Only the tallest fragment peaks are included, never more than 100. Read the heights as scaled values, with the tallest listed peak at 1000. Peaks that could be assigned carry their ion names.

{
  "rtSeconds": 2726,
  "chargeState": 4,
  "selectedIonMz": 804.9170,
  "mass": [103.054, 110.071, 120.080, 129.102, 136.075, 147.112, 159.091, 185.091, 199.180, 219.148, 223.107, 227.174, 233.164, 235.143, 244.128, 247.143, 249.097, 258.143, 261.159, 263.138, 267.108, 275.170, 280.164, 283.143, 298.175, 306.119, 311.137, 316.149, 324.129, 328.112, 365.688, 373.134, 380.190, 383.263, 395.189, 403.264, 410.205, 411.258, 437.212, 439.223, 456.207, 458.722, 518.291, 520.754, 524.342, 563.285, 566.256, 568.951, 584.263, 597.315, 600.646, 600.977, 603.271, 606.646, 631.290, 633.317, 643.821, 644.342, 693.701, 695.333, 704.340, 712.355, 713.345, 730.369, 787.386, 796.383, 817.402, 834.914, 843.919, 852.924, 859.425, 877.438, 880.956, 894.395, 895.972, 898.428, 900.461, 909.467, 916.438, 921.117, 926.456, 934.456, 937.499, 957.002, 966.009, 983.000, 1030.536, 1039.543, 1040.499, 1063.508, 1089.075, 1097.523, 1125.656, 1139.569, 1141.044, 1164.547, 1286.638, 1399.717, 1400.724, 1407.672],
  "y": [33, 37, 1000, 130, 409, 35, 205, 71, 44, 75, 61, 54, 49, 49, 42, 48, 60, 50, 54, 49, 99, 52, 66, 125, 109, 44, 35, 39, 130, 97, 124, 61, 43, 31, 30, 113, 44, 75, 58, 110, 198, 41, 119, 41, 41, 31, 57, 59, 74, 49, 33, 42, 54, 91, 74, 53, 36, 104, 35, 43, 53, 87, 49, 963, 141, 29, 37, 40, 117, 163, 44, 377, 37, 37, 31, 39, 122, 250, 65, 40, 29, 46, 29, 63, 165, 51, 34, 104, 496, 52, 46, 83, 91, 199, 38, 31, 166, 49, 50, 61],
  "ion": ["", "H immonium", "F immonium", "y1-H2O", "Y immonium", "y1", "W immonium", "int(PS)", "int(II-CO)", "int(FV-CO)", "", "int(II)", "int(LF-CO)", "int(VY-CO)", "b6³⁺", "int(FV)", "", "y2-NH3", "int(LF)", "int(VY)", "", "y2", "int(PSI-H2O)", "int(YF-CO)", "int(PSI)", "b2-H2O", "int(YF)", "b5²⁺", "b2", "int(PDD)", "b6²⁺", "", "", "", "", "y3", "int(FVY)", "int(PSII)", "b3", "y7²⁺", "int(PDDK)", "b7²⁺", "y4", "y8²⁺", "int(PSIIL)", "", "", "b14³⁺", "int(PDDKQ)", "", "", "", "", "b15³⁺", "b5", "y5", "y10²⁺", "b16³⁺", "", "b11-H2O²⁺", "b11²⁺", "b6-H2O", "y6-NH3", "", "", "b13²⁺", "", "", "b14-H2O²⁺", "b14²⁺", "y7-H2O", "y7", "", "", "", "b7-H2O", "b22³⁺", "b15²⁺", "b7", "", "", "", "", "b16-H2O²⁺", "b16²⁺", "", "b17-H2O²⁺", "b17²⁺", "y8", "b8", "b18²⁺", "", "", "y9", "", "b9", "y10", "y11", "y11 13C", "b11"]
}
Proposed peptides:
1) EH[Carbamidomethyl]IGHVWFTKDPSIILFVYFPDDKQK | tentative, 40%
2) EHIGH[Carbamidomethyl]VWFTKDPSIILFVYFPDDKQK | doubtful, 35%
3) [Carbamidomethyl]-EHIGHVWFTKDPSIILFVYFPDDKQK | doubtful, 5%
4) E[Carbamidomethyl]HIGHVWFTKDPSIILFVYFPDDKQK | doubtful, 5%
The fragments leave the site open.

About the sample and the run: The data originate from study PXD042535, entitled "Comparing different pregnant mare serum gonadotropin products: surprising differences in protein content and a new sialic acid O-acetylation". The origin of the sample is Equus caballus. Recorded for this sample: material: pregnant mare serum gonadotropin product; product: company A. Peptides were generated by digestion with trypsin. Instrument = Q Exactive.